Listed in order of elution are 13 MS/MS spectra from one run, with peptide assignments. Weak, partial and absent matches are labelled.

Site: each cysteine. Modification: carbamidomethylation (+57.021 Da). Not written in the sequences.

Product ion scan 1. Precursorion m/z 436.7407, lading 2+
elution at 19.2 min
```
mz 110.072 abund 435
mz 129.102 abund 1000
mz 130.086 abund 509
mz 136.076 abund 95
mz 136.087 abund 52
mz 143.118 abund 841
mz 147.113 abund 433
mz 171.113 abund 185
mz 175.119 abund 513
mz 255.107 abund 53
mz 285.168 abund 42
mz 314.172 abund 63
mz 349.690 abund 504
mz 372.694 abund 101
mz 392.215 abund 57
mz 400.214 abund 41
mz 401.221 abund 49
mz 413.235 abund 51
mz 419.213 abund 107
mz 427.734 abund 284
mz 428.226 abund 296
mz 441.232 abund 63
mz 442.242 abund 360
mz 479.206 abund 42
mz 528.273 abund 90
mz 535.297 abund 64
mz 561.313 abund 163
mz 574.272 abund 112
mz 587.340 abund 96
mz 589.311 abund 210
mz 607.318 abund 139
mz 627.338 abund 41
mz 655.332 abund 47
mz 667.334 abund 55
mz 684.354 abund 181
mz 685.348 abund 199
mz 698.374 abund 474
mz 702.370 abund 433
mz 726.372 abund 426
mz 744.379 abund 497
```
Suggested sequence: AVDRFHK
Posterior probability: 0.99
Precursor mass error: +0.5 ppm
Precursor neutral mass: 871.467 Da
Annotated peaks:
129.102 → y_1-H2O+
143.118 → a_2+
130.086 → y_1-NH3+
698.374 → a_6+
110.072 → immonium H
147.113 → y_1+
702.370 → y_5+
726.372 → b_6+
442.242 → b_4+
428.226 → parent-NH3++
427.734 → parent-H2O++
589.311 → b_5+
685.348 → y_5-NH3+
171.113 → b_2+
684.354 → y_5-H2O+
561.313 → a_5+
587.340 → y_4+
392.215 → y_6-H2O++
401.221 → y_6++

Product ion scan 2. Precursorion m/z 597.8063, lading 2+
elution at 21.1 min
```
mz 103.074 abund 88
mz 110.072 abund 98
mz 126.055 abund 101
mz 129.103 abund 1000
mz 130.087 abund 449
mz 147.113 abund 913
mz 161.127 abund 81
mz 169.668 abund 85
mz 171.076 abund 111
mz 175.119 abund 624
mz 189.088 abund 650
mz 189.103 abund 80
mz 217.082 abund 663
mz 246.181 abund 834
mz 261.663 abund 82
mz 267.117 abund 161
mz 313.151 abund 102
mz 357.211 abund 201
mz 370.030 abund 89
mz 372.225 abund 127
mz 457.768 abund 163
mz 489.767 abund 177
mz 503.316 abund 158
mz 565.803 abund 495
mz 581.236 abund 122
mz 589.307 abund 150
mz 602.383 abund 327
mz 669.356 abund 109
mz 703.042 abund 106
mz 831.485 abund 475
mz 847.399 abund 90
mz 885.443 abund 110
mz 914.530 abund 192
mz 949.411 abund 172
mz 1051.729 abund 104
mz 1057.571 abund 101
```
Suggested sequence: SEM[+15.9949]TQVKEVK
Posterior probability: 0.99
Precursor mass error: +1.6 ppm
Precursor neutral mass: 1193.598 Da
Annotated peaks:
129.103 → y_1-H2O+
147.113 → y_1+
246.181 → y_2+
217.082 → b_2+
189.088 → a_2+
565.803 → parent-CH4SO++
831.485 → y_7+
130.087 → y_1-NH3+
602.383 → y_5+
357.211 → y_3-H2O+
914.530 → y_8-CH4SO+
489.767 → y_8++
949.411 → b_8+
457.768 → y_8-CH4SO++
503.316 → y_4+

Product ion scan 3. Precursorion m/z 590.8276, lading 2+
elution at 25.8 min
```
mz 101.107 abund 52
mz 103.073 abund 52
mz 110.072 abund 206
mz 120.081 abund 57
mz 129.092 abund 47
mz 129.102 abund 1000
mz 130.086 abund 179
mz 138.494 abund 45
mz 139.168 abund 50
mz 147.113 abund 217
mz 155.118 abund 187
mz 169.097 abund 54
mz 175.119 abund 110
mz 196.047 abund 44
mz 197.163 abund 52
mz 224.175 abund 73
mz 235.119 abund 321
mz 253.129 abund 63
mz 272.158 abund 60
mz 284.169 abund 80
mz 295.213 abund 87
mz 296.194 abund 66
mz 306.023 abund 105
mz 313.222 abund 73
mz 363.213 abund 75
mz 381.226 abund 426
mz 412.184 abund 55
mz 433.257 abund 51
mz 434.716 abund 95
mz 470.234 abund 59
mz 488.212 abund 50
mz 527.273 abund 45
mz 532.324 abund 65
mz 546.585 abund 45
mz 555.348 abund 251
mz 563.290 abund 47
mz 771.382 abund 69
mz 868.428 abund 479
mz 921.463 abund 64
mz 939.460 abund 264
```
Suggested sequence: KLAPNEFPHK
Posterior probability: 0.99
Precursor mass error: +0.5 ppm
Precursor neutral mass: 1179.641 Da
Annotated peaks:
129.102 → y_1-H2O+
868.428 → y_7+
381.226 → y_3+
235.119 → int. PH
939.460 → y_8+
147.113 → y_1+
110.072 → immonium H
130.086 → y_1-NH3+
434.716 → y_7++
295.213 → b_3-H2O+
284.169 → y_2+
363.213 → y_3-H2O+
313.222 → b_3+
224.175 → b_2-H2O+
771.382 → y_6+
296.194 → b_3-NH3+
921.463 → y_8-H2O+
470.234 → y_8++
120.081 → immonium F
412.184 → int. APNE
169.097 → int. AP
101.107 → a_1+
488.212 → int. PNEF

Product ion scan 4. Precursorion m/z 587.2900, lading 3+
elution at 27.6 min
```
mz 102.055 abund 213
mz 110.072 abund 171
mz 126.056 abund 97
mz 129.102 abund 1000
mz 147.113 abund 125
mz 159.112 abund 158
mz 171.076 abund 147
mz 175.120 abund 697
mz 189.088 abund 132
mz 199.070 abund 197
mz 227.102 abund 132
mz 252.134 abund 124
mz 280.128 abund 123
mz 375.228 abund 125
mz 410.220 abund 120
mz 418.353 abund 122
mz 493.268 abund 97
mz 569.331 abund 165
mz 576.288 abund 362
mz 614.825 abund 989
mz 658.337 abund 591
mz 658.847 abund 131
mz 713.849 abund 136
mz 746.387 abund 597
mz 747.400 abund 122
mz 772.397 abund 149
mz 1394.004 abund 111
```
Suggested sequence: ESVESPEQKGLTYHR
Posterior probability: 0.90
Precursor mass error: -3.1 ppm
Precursor neutral mass: 1758.848 Da
Annotated peaks:
614.825 → y_10++
175.120 → y_1+
746.387 → y_6+
658.337 → y_11++
576.288 → y_4+
102.055 → a_1+
199.070 → b_2-H2O+
110.072 → immonium H
772.397 → y_13++
713.849 → y_12-H2O++
189.088 → a_2+
227.102 → int. PE
493.268 → y_8-NH3++

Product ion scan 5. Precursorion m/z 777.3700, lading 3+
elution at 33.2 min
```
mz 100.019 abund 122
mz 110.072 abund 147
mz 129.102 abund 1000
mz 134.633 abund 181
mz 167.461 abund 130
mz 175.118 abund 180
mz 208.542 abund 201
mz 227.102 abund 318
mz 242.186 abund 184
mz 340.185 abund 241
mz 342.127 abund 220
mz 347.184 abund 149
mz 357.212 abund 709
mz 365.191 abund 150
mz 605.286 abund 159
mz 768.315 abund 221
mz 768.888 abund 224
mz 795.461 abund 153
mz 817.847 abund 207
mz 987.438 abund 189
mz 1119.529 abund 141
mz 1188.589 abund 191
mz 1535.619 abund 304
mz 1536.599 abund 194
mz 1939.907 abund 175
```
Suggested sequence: KLDPEIVPEEKDCGDAEGNSK
Posterior probability: 0.90
Precursor mass error: +5.9 ppm
Precursor neutral mass: 2329.088 Da
Annotated peaks:
129.102 → y_1-H2O+
357.212 → b_3+
1535.619 → y_14+
340.185 → b_3-NH3+
768.315 → y_14++
342.127 → int. DPE
817.847 → y_15++
987.438 → y_18++
242.186 → b_2+
605.286 → y_6+
795.461 → b_7+

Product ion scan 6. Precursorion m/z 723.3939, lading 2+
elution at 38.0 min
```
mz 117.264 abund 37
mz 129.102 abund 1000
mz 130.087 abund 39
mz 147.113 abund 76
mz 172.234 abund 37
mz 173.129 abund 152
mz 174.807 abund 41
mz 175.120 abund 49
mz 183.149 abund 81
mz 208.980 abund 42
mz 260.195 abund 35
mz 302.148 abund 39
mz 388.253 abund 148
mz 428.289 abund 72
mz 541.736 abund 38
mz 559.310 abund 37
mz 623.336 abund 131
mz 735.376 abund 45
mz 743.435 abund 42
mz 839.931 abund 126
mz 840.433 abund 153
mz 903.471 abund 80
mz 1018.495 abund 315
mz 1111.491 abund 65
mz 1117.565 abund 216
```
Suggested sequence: SLKVDCANGIGALK
Posterior probability: 0.99
Precursor mass error: +1.7 ppm
Precursor neutral mass: 1444.773 Da
Annotated peaks:
129.102 → y_1-H2O+
1018.495 → y_10+
1117.565 → y_11+
173.129 → a_2+
388.253 → y_4+
623.336 → y_12++
903.471 → y_9+
147.113 → y_1+
428.289 → b_4+
743.435 → y_8+
130.087 → y_1-NH3+
260.195 → y_2+

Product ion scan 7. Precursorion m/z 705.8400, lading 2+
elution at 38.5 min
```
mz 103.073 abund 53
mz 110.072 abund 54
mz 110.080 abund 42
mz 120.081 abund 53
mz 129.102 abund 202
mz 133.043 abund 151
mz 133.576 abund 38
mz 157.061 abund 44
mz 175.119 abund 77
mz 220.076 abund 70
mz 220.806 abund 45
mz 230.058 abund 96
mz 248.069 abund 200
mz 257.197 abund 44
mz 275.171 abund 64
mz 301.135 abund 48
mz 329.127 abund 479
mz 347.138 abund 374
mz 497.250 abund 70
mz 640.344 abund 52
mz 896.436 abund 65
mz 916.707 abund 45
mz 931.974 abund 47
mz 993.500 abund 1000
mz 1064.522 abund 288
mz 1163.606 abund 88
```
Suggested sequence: CSVAPGSVVEYSR
Posterior probability: 0.90
Precursor mass error: +3.2 ppm
Precursor neutral mass: 1409.665 Da
Annotated peaks:
993.500 → y_9+
329.127 → b_3-H2O+
347.138 → b_3+
1064.522 → y_10+
248.069 → b_2+
133.043 → a_1+
230.058 → b_2-H2O+
1163.606 → y_11+
175.119 → y_1+
220.076 → a_2+
497.250 → y_9++
896.436 → y_8+

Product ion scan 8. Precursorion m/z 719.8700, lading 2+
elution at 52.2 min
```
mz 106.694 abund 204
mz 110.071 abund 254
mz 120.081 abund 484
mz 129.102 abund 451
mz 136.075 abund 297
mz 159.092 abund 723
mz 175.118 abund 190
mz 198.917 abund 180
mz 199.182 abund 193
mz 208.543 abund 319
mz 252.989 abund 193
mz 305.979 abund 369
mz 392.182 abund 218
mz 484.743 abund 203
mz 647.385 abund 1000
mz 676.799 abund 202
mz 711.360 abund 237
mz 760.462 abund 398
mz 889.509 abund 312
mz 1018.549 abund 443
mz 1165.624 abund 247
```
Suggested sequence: WSFEELGSLSRK
Posterior probability: 0.90
Precursor mass error: +0.2 ppm
Precursor neutral mass: 1437.725 Da
Annotated peaks:
647.385 → y_6+
159.092 → immonium W
120.081 → immonium F
129.102 → y_1-H2O+
1018.549 → y_9+
760.462 → y_7+
889.509 → y_8+
1165.624 → y_10+
711.360 → parent-NH3++

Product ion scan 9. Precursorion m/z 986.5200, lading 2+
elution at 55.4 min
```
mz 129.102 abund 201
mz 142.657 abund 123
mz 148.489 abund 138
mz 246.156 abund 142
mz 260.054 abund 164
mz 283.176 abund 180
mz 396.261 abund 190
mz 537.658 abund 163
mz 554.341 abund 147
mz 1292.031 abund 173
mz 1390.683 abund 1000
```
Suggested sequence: LPGKWPFSLSEQQLDAR
Posterior probability: 0.60
Precursor neutral mass: 1971.025 Da
Annotated peaks:
1390.683 → y_12+
396.261 → b_4+
283.176 → int. PGK
246.156 → y_2+

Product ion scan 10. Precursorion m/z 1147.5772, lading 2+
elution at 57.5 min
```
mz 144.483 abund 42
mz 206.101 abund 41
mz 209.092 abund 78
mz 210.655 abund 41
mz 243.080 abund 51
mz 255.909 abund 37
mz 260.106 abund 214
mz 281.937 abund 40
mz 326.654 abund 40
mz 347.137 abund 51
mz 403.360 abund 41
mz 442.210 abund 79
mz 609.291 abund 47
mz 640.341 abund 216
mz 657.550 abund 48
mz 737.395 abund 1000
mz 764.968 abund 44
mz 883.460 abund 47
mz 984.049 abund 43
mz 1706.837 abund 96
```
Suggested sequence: MQSLQPVVSCGWLAPPPNGQK
Posterior probability: 0.90
Precursor mass error: +2.2 ppm
Precursor neutral mass: 2293.140 Da
Annotated peaks:
737.395 → y_7+
640.341 → y_6+
260.106 → b_2+
442.210 → b_4-H2O+
243.080 → b_2-NH3+
347.137 → b_3+
883.460 → b_8+

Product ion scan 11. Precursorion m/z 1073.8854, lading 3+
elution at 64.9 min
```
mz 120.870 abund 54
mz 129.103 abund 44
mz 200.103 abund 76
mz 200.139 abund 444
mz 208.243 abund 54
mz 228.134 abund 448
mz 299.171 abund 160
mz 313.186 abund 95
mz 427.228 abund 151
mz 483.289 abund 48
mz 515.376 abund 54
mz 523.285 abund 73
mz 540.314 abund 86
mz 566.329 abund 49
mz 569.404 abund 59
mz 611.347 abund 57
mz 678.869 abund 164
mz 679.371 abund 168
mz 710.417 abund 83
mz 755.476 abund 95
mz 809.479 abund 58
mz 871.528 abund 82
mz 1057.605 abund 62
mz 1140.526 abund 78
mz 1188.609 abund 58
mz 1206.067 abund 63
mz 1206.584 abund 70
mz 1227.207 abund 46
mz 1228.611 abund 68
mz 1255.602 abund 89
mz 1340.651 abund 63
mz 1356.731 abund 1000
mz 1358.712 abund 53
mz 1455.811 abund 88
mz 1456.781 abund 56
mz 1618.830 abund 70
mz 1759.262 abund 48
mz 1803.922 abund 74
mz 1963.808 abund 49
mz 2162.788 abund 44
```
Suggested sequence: NIAQIAVVMGSCTAGGAYVPAMADENIIVRK
Posterior probability: 0.90
Precursor mass error: +2.9 ppm
Precursor neutral mass: 3218.634 Da
Annotated peaks:
1356.731 → y_12+
228.134 → b_2+
200.139 → a_2+
679.371 → y_12++ isotope
678.869 → y_12++
299.171 → b_3+
427.228 → b_4+
313.186 → int. IAQ
1255.602 → y_24++
1455.811 → y_13+
540.314 → b_5+
710.417 → b_7+
871.528 → y_7+
200.103 → int. AQ
1803.922 → y_17+
523.285 → b_5-NH3+
1618.830 → y_14+
1206.067 → y_23++
1340.651 → y_26++
1057.605 → y_9+
809.479 → b_8+
611.347 → b_6+
515.376 → y_4+
129.103 → y_1-H2O+

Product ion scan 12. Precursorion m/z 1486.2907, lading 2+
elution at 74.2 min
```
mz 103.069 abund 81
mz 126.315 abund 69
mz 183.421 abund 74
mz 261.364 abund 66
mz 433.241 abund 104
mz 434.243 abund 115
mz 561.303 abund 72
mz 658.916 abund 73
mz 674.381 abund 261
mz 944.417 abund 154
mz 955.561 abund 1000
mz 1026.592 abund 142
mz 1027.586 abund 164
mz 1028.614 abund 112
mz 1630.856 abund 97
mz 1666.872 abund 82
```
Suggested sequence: AVELSEEADVLSVSQFQLAPAILQGQTK
Posterior probability: 0.60
Precursor neutral mass: 2970.567 Da
Annotated peaks:
955.561 → y_9+
674.381 → y_6+
1027.586 → y_10+ isotope
944.417 → b_9+
1026.592 → y_10+
433.241 → y_4+
561.303 → y_5+

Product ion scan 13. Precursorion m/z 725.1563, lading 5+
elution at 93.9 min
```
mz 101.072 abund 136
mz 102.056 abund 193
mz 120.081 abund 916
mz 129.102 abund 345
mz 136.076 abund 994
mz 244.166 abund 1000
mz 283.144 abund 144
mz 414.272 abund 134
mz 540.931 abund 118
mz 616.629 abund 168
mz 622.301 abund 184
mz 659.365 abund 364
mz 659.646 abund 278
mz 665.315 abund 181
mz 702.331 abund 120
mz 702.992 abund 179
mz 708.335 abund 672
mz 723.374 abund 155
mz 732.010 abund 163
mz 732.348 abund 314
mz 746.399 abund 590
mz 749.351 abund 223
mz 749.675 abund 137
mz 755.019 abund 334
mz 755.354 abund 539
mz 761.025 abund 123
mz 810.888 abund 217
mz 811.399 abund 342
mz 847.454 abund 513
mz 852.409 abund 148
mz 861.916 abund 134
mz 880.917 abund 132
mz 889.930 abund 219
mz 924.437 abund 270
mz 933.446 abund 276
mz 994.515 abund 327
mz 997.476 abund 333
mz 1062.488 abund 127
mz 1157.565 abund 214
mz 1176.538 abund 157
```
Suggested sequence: KLLNEASTTHHCVETGSQEASAIYFTSGTSGLPK
Posterior probability: 0.90
Precursor mass error: +0.9 ppm
Precursor neutral mass: 3620.745 Da
Annotated peaks:
244.166 → y_2+
136.076 → immonium Y
120.081 → immonium F
708.335 → b_19+++
746.399 → y_8+
847.454 → y_9+
659.365 → y_7+
129.102 → y_1-H2O+
997.476 → b_18++
994.515 → y_10+
732.348 → b_20+++ isotope
933.446 → b_17++
924.437 → b_17-H2O++
889.930 → b_16++
810.888 → b_14++
1157.565 → y_11+
102.056 → immonium E
665.315 → b_18+++
732.010 → b_20+++
1176.538 → b_22++
852.409 → b_15-H2O++
101.072 → immonium Q
414.272 → y_4+
880.917 → b_16-H2O++
761.025 → b_21+++
540.931 → b_14+++

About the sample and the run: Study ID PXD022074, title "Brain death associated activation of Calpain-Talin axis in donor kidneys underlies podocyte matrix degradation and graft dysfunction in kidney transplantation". The sample derives from Homo sapiens. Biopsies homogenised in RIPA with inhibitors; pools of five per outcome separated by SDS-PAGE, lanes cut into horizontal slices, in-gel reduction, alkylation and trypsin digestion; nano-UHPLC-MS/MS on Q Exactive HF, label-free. Cleaved with trypsin. Analysis was carried out on Q Exactive HF.